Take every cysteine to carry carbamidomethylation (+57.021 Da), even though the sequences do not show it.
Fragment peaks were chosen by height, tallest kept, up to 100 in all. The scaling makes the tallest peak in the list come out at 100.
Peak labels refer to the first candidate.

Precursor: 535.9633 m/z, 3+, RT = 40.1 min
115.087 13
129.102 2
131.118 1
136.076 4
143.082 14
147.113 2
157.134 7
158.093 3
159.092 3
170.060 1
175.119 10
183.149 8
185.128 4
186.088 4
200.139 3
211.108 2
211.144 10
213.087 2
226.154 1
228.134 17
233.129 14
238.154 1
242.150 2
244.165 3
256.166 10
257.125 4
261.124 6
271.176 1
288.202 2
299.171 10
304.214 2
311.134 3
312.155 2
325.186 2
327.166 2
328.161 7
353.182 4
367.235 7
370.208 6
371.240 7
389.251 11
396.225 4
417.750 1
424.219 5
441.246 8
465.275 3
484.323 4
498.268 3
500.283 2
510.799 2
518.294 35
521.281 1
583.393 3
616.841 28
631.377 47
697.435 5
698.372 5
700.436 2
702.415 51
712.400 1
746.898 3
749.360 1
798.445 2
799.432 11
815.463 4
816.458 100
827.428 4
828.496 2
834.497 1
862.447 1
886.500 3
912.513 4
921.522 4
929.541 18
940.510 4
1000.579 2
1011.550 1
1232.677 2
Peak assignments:
| m/z | ion |
|---|---|
| 136.076 | Y immonium |
| 158.093 | y1-NH3 |
| 175.119 | y1 |
| 183.149 | a2 |
| 211.144 | b2 |
| 371.240 | y3 |
| 417.750 | y7²⁺ |
| 484.323 | y4 |
| 498.268 | y13³⁺ |
| 510.799 | y9²⁺ |
| 583.393 | y5 |
| 616.841 | y11²⁺ |
| 697.435 | y6 |
| 698.372 | y12²⁺ |
| 746.898 | y13²⁺ |
| 834.497 | y7 |
| 921.522 | y8 |
| 1232.677 | y11 |
Possible sequences:
1. IPYPDVSHNVIPVR - 99%
Error: +0.4 ppm | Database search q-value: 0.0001
Another precursor seems to contribute: AAINALETLR/2 at m/z 536.31, with b2 143.082, b3 256.166, y2 288.202, b4 370.208, y3 389.251, b5 441.246, y4 518.294, y5 631.377, y6 702.415, y7 816.458, y8 929.541, y9 1000.579

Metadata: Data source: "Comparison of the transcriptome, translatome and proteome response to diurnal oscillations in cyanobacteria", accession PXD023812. Species sampled: Synechocystis sp. PCC 6803 substr. GT-I. Sample conditions: strain: PCC 6803 substrain GT-I; material: cells; medium: BG-11; setting: turbidostat photobioreactor, artificial day-night light regime, 7% CO2. Proteins were subjected to digestion with trypsin. Acquired on Q Exactive HF with HCD.